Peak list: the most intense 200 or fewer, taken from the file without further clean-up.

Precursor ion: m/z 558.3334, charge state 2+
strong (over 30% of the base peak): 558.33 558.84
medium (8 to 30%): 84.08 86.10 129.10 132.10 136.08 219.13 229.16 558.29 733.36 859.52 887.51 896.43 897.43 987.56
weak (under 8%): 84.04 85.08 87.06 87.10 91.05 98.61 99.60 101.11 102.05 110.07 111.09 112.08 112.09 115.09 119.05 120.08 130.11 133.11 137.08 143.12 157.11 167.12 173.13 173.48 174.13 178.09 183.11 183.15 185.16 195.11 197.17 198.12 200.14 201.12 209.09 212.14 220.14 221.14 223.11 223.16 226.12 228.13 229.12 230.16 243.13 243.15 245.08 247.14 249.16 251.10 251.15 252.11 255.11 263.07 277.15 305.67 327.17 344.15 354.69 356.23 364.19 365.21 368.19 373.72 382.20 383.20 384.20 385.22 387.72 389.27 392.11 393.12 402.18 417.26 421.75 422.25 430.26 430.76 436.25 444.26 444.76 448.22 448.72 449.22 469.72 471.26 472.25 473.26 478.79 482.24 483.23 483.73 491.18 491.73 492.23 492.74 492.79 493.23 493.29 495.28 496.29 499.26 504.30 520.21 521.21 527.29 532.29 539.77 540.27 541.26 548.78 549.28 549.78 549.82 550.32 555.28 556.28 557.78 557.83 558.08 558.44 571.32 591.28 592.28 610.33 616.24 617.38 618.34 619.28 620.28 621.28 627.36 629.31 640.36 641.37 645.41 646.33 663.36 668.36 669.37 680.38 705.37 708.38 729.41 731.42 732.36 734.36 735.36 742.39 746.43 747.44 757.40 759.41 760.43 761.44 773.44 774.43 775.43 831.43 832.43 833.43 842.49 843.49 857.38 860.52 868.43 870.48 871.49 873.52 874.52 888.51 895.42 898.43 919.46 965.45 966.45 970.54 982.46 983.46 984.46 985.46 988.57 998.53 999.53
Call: KNIDRFIPI [99%]
Calculated mass: 1114.6499 Da
Error: +2.1 ppm
Bond coverage: 8 of 8
Protein's organism: Homo sapiens
Labelled peaks: 132.10 [y_1], 229.16 [y_2], 645.41 [y_5], 760.43 [y_6], 873.52 [y_7], 987.56 [y_8], 243.15 [b_2], 356.23 [b_3], 471.26 [b_4], 627.36 [b_5], 774.43 [b_6], 387.72 [b_6(2+)], 887.51 [b_7], 444.26 [b_7(2+)], 492.79 [b_8(2+)], 970.54 [y_8-17], 226.12 [b_2-17], 610.33 [b_5-17], 305.67 [b_5-17(2+)], 757.40 [b_6-17], 870.48 [b_7-17], 101.11 [a_1], 746.43 [a_6], 859.52 [a_7], 549.82 [precursor-17(2+)], 558.33 [precursor(2+)], 385.22 [int. IDR], 417.26 [int. RFI], 499.26 [int. NIDR], 532.29 [int. IDRF], 84.08 [K-17 immonium], 86.10 [L/I immonium], 87.06 [N immonium], 112.09 [R-17 immonium], 120.08 [F immonium], 85.08 [K-17 immonium 13C], 87.10 [L/I immonium 13C], 133.11 [y_1 13C], 230.16 [y_2 13C], 444.76 [b_7(2+) 13C], 493.29 [b_8(2+) 13C], 550.32 [precursor-17(2+) 13C], 558.84 [precursor(2+) 13C], 747.44 [a_6 13C], 761.44 [y_6 13C], 775.43 [b_6 13C], 860.52 [a_7 13C], 871.49 [b_7-17 13C], 874.52 [y_7 13C], 888.51 [b_7 13C], 988.57 [y_8 13C]
Probably mixed in: KM(ox)DEVLYSI, 2+, precursor 557.28. Ions: 219.13 [y_2], 382.20 [y_3], 495.28 [y_4], 520.21 [b_4], 619.28 [b_5], 732.36 [b_6], 895.42 [b_7], 982.46 [b_8], 985.46 [y_8]

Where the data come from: This one is from Homo sapiens. Experimental condition: run type: fraction series; strain: SK-N-MC expressing HLA-A*02:01; material: cells; health: Ewing sarcoma; treatment: interferon gamma; dose: 100 IU/mL; time: 24 h; extract: HLA class I peptides (bb7.2 immunoprecipitation); fraction: 4. These are peptides measured without any protease digest. The measurements used Orbitrap Fusion as the mass spectrometer and HCD for fragmentation.